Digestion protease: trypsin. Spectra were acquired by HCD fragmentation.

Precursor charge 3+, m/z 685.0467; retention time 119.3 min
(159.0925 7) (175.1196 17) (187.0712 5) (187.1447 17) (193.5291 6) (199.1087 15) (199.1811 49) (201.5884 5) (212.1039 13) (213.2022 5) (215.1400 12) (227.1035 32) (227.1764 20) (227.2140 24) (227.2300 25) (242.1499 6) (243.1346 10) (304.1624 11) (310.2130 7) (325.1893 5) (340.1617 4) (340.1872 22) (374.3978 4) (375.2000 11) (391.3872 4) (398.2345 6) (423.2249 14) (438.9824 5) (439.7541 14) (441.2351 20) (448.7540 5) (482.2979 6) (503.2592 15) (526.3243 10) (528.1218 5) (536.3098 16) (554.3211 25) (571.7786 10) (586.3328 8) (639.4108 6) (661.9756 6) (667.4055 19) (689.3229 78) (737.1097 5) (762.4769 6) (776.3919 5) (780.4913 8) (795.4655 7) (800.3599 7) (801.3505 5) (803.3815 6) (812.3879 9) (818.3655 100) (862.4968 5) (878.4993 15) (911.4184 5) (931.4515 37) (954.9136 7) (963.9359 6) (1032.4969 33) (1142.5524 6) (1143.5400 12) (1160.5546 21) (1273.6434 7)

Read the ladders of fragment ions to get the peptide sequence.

The neutral mass of the precursor (m/z 685.0467, 3+) is 2052.118 Da.

y ions, from the C-terminus, starting at water plus a proton (19.018):
y1 175.1196: +156.1018 = R
y2 304.1624: +129.0428 = E
y3 375.2000: +71.0376 = A
y4 503.2592: +128.0592 = Q
y 689.3229: +186.0637 = a gap that fits W, or A + D, or E + G (order open)
y 818.3655: +129.0426 = E
y 931.4515: +113.0860 = L/I
y 1032.4969: +101.0454 = T
y 1160.5546: +128.0577 = Q
y 1273.6434: +113.0888 = L/I
Last y ion to MH+: 779.48 = a gap (residues unknown)

Here is the b series, read from the N-terminus and starting from a proton (1.007):
b2 227.1764: +226.1691 = a mass that would fit L/I + L/I
b 667.4055: +440.2291 = a gap (residues unknown)
b 780.4913: +113.0858 = L/I

What the steps support is {226.1691}{440.2291}LLQTLE{186.0637}QAER; they leave the rest open. Leu and Ile weigh the same, so both are written L.

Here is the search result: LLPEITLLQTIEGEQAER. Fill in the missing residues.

LL weighs 226.168, for the gap of 226.1691.
PEIT weighs 440.227, for the gap of 440.2291.
GE weighs 186.064, for the gap of 186.0637.
The whole peptide comes to 2052.110 Da, against 2052.118 measured.

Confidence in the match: 95%
Marked peaks:
818.3655 y7+
689.3229 y6+
199.1811 a2+
931.4515 y8+
1032.4969 y9+
227.1035 internal PE
554.3211 internal PEITL
340.1872 internal LPE
1160.5546 y10+
227.1764 b2+
441.2351 internal PEIT
667.4055 b6+
175.1196 y1+
187.1447 internal IT-CO
503.2592 y4+
199.1087 internal PE-CO
215.1400 internal IT
1143.5400 y10-NH3+
304.1624 y2+
375.2000 y3+
243.1346 internal EI
571.7786 y10-H2O++
780.4913 b7+
1273.6434 y11+
800.3599 y7-H2O+
1142.5524 y10-H2O+
762.4769 b7-H2O+
242.1499 internal LQ
639.4108 a6+
187.0712 internal EG